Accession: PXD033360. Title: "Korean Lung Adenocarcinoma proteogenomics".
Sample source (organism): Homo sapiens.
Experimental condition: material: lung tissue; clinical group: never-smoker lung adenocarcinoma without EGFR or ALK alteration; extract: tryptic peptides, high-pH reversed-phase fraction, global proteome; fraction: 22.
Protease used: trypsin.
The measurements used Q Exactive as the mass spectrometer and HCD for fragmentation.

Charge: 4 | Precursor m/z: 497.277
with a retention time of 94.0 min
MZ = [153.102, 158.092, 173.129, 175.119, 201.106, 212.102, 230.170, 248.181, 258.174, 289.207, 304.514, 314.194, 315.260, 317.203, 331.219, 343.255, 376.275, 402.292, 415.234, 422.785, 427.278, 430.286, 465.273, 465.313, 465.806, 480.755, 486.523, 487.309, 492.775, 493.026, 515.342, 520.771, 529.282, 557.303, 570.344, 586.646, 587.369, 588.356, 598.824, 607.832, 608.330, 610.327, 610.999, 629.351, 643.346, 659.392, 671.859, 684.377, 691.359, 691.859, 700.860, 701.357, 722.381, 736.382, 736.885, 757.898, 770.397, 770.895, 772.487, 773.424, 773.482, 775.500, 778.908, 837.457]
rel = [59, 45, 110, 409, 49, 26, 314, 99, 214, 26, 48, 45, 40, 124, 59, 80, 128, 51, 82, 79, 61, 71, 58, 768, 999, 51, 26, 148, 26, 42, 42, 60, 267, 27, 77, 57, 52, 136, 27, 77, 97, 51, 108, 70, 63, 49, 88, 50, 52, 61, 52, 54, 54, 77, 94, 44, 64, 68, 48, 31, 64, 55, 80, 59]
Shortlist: {"[+229.1629]-SIGTANRPMGAGEALRR": "very high"}
Modifications: a TMT 6/10/11-plex tag on the N-terminus; Formula: C79[13C]4H145N28[15N]O25S; Theoretical neutral mass: 1985.0792 Da; Explained intensity: 51%; Bonds covered: 14 of 16; Organism: Homo sapiens; Measured neutral mass: 1985.079 Da
Ion assignments: 175.119 is y(1), 331.219 is y(2), 515.342 is y(4), 258.174 is y(4)^2, 415.234 is y(8)^2, 480.755 is y(9)^2, 529.282 is y(10)^2, 778.908 is y(15)^2, 557.303 is y(16)^3, 317.203 is b(1), 430.286 is b(2), 487.309 is b(3), 588.356 is b(4), 659.392 is b(5), 465.273 is b(7)^2, 607.832 is b(10)^2, 643.346 is b(11)^2, 671.859 is b(12)^2, 736.382 is b(13)^2, 158.092 is y(1)-NH3, 314.194 is y(2)-NH3, 427.278 is y(3)-NH3, 684.377 is y(6)-NH3, 520.771 is y(10)-NH3^2, 691.359 is y(13)-NH3^2, 770.397 is y(15)-NH3^2, 570.344 is b(4)-H2O, 598.824 is b(10)-H2O^2, 289.207 is a(1), 402.292 is a(2), 492.775 is parent-H2O^4, 493.026 is parent-NH3^4, 230.170 is whole tag, 608.330 is b(10)^2 iso1, 691.859 is y(13)-NH3^2 iso1, 736.885 is b(13)^2 iso1, 770.895 is y(15)-NH3^2 iso1